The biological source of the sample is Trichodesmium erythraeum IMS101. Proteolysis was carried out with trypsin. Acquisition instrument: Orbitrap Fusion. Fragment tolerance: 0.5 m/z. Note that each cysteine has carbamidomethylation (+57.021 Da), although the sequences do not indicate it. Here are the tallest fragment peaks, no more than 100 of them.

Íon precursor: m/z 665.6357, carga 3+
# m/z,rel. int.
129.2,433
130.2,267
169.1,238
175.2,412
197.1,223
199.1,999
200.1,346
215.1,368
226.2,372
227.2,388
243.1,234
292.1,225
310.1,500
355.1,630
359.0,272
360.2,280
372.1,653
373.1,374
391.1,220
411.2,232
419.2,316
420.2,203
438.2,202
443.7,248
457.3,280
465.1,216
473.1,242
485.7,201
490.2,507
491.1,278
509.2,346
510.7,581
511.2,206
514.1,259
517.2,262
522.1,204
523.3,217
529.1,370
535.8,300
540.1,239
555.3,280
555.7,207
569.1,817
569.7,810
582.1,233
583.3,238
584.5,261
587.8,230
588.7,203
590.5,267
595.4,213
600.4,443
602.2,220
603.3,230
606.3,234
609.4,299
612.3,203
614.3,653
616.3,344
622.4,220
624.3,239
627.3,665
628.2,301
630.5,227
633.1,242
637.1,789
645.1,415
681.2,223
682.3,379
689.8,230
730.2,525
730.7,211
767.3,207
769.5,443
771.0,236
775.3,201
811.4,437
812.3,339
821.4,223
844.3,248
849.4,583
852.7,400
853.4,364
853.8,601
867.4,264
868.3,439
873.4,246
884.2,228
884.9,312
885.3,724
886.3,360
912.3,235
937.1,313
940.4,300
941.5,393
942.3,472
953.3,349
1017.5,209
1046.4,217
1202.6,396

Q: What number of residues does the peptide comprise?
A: A total of 16 residues.

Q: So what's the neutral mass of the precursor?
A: (m/z − 1.00728) × 3 = 1993.885 Da.

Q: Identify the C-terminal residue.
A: Arginine (R)

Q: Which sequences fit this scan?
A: ILM(ox)DKETFDQMHAEDR
Match confidence: probable
Competing matches: ILMDKETFDQM(ox)HAEDR (unlikely)
Localization is not certain.

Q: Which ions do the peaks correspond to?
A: [(175.2, "y1 +R"), (419.2, "y3 +ED"), (490.2, "y4 +A"), (627.3, "y5 +H"), (443.7, "y7++ +QM"), (689.8, "y11++"), (811.4, "y13++ +DK"), (885.3, "y14++ +M(ox)"), (590.5, "y14+++"), (941.5, "y15++ +L"), (227.2, "b2 +IL"), (555.3, "b9++"), (853.8, "b14++"), (199.1, "a2"), (628.2, "y5 isotope")]

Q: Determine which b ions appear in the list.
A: b2, b9 and b14.

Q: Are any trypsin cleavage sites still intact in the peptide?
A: No cut occurred after K5, so the count is 1.

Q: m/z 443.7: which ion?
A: At m/z 443.7: y7++, corresponding to the last 7 residues (QMHAEDR), charge 2+.